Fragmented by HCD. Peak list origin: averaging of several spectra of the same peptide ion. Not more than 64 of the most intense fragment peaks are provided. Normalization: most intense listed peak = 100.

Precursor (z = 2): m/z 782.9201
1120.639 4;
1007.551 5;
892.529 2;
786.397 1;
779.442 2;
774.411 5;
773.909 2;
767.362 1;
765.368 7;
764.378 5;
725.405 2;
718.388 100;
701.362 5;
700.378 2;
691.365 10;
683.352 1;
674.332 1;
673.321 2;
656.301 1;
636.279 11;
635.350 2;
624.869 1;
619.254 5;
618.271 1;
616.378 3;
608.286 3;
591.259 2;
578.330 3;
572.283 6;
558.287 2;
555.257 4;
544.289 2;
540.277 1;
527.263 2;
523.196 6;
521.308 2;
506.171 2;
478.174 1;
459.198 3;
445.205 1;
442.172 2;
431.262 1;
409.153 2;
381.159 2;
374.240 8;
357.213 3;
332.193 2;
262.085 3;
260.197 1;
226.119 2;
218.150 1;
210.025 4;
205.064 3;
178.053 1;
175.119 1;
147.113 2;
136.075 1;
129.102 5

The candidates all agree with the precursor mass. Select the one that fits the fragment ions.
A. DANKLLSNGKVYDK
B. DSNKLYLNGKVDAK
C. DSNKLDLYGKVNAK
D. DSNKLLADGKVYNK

Answer: C (DSNKLDLYGKVNAK).

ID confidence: 99%
Peaks accounted for: 129.10 y1-H2O; 136.08 imm. Y; 147.11 y1; 218.15 y2; 332.19 y3; 431.26 y4; 445.21 b4; 540.28 b5-H2O; 558.29 b5; 616.38 y6; 624.87 y11++; 673.32 b6; 674.33 b6 iso1; 701.36 b13-NH3++; 725.41 y13++; 773.91 precursor-H2O++; 774.41 precursor-NH3++; 779.44 y7; 786.40 b7; 892.53 y8; 1007.55 y9; 1120.64 y10